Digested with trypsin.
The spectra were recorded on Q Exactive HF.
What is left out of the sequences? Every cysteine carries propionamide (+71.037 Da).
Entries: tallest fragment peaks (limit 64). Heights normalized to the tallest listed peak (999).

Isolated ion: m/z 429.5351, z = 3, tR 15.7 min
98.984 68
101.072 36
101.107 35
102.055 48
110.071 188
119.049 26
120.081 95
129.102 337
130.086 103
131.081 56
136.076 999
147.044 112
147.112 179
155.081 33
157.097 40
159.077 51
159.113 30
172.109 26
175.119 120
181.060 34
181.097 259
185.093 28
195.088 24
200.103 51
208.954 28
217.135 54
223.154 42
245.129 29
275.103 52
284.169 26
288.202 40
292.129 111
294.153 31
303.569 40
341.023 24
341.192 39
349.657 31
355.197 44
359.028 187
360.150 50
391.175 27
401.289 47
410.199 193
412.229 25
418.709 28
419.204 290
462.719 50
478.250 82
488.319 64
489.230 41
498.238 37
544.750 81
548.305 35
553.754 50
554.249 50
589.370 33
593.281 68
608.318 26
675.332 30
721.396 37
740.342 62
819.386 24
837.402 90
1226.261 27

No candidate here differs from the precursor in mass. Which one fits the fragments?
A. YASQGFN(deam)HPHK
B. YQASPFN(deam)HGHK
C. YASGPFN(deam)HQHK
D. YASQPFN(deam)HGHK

B, i.e. YQASPFN(deam)HGHK.

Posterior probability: 0.99
Fragment assignments: 101.072 imm. Q, 101.107 imm. K, 110.071 imm. H, 120.081 imm. F, 129.102 y1-H2O, 130.086 y1-NH3, 131.081 int(AS-CO), 136.076 imm. Y, 147.112 y1, 157.097 int(SP-CO), 159.077 int(AS), 172.109 int(QA-CO), 185.093 int(SP), 195.088 int(HG), 200.103 int(QA), 217.135 int(PF-CO), 245.129 int(PF), 275.103 b2-NH3, 284.169 y2, 292.129 b2, 341.192 y3, 419.204 y7^2, 462.719 y8^2, 478.250 y4, 489.230 y9-H2O^2, 498.238 y9^2, 553.754 y10-NH3^2, 593.281 y5, 740.342 y6, 837.402 y7